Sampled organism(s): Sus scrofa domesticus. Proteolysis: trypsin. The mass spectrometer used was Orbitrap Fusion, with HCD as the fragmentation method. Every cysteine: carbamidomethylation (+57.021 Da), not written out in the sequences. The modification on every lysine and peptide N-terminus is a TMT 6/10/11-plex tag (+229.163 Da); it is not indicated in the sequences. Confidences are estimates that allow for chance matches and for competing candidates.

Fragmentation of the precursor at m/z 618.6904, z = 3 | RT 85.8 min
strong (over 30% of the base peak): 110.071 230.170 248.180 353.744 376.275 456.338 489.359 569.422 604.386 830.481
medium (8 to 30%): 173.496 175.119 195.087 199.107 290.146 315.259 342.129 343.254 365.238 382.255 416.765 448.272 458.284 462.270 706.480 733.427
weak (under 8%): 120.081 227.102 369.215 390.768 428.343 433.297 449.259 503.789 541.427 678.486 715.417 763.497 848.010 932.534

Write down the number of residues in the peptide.
The peptide is 12 residues long.

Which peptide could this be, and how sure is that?
LIIHGCTPEDIK
Probability correct: 0.99

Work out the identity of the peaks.
110.07 imm H
195.09 int HG
199.11 int TP
227.10 int PE
230.17 whole tag
315.26 a1
342.13 int PED
343.25 b1
353.74 b4^2
376.28 y1
382.26 b5^2
428.34 a2
456.34 b2
462.27 b6^2
489.36 y2
503.79 b7-H2O^2
541.43 a3
569.42 b3
604.39 y3
678.49 a4
706.48 b4
715.42 y4-H2O
733.43 y4
763.50 b5
830.48 y5

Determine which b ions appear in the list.
b1, b2, b3, b4, b5 and b6.

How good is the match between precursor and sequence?
The theoretical value, m/z 618.6902, yields a relative error of +0.4 ppm.

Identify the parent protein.
Titin (A0A480SN35), residues 7116 to 7127 (other genes whose proteins hold it: 18).